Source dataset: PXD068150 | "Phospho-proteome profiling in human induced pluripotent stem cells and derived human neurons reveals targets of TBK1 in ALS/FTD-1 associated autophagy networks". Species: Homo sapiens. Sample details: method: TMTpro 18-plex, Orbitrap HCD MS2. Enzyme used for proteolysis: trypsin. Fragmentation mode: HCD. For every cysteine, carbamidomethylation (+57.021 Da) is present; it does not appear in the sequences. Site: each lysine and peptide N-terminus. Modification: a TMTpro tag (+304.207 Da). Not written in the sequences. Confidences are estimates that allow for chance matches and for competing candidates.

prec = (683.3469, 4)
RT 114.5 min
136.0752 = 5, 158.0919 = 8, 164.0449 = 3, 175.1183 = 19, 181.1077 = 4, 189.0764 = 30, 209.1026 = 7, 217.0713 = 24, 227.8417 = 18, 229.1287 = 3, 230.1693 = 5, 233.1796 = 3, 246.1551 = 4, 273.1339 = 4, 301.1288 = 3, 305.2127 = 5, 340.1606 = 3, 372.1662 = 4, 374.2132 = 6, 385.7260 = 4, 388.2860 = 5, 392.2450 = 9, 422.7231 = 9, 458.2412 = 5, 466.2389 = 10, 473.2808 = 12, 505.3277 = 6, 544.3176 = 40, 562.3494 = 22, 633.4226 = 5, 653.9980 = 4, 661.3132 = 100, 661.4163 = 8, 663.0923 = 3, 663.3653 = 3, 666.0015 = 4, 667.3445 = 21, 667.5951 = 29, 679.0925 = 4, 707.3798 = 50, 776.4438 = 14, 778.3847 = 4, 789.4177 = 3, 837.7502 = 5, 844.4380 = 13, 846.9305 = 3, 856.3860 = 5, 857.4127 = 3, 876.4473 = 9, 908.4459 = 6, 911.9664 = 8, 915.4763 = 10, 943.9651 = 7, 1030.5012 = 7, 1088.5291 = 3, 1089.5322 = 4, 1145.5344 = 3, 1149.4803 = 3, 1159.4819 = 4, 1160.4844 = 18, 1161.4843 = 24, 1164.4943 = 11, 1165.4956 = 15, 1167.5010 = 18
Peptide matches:
#1 SLGVDM(ox)DDKDDAHYAVQAR [firm, 99%]
Modifications: oxidation on M6 | Theoretical neutral mass: 2729.3576 Da | Mass error: +0.3 ppm | Bonds covered: 17 of 18 | Protein match: GTP-binding protein 4 (GTPBP4, Q9BZE4) | Residues: 526-544 | Taxon: Homo sapiens
Fragment annotation:
136.0752 = 5 Imm-Y, 158.0919 = 8 y1-NH3, 164.0449 = 3 none, 175.1183 = 19 y1, 181.1077 = 4 none, 189.0764 = 30 none, 209.1026 = 7 none, 217.0713 = 24 none, 227.8417 = 18 none, 229.1287 = 3 y2-NH3, 230.1693 = 5 none, 233.1796 = 3 none, 246.1551 = 4 y2, 273.1339 = 4 none, 301.1288 = 3 none, 305.2127 = 5 whole tag, 340.1606 = 3 none, 372.1662 = 4 internal AHY, 374.2132 = 6 y3, 385.7260 = 4 none, 388.2860 = 5 none, 392.2450 = 9 b1, 422.7231 = 9 y7(2+), 458.2412 = 5 y8(2+), 466.2389 = 10 none, 473.2808 = 12 y4, 505.3277 = 6 b2, 544.3176 = 40 y5, 562.3494 = 22 b3, 633.4226 = 5 a4, 653.9980 = 4 none, 661.3132 = 100 none, 661.4163 = 8 b4, 663.0923 = 3 none, 663.3653 = 3 none, 666.0015 = 4 none, 667.3445 = 21 p-CH4SO(4+), 667.5951 = 29 p-CH4SO(4+) iso1, 679.0925 = 4 p-NH3(4+), 707.3798 = 50 y6, 776.4438 = 14 b5, 778.3847 = 4 internal DDKD, 789.4177 = 3 y11(2+), 837.7502 = 5 none, 844.4380 = 13 y7, 846.9305 = 3 y12(2+), 856.3860 = 5 none, 857.4127 = 3 none, 876.4473 = 9 none, 908.4459 = 6 b11(2+), 911.9664 = 8 none, 915.4763 = 10 y8, 943.9651 = 7 b12(2+), 1030.5012 = 7 y9, 1088.5291 = 3 none, 1089.5322 = 4 b8-CH4SO, 1145.5344 = 3 y10, 1149.4803 = 3 none, 1159.4819 = 4 none, 1160.4844 = 18 none, 1161.4843 = 24 none, 1164.4943 = 11 none, 1165.4956 = 15 none, 1167.5010 = 18 none